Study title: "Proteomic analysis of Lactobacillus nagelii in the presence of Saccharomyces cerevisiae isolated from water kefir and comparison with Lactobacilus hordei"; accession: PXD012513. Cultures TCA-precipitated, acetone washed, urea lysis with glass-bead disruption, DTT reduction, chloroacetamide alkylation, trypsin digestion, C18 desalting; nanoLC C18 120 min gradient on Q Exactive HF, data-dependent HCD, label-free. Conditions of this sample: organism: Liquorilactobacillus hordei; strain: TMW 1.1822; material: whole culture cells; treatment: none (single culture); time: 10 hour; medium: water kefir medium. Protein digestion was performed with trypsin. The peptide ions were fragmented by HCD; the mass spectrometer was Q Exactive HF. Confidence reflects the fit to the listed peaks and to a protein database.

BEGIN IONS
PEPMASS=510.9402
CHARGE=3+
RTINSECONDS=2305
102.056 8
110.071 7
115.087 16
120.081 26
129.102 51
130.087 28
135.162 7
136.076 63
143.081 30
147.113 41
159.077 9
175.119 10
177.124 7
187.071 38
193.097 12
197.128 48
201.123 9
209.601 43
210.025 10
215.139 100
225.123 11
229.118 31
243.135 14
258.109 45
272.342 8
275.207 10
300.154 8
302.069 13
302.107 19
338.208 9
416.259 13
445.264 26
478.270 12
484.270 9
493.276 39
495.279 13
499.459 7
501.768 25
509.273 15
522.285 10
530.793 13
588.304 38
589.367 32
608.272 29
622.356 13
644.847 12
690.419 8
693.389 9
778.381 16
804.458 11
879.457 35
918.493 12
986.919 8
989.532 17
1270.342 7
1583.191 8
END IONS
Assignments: 147.113 [y_1], 275.207 [y_2], 589.367 [y_6], 690.419 [y_7], 804.458 [y_8], 918.493 [y_9], 989.532 [y_10], 495.279 [y_10++], 530.793 [y_11++], 588.304 [y_12++], 644.847 [y_13++], 243.135 [b_2], 129.102 [y_1-H2O], 130.087 [y_1-NH3], 522.285 [y_11-NH3++], 225.123 [b_2-H2O], 338.208 [b_3-H2O], 102.056 [a_1], 215.139 [a_2], 258.109 [internal-DAA], 300.154 [internal-IDA]
Suggested sequence: EIIDAANNTGASVKK
How sure: 99%
PTMs: none
Theoretical neutral mass: 1529.8049 Da
Precursor mass error: -4.0 ppm
Bonds covered: 10 of 14
Precursor neutral mass: 1529.799 Da
Order not shown by the fragments: E1-I2, G10-V13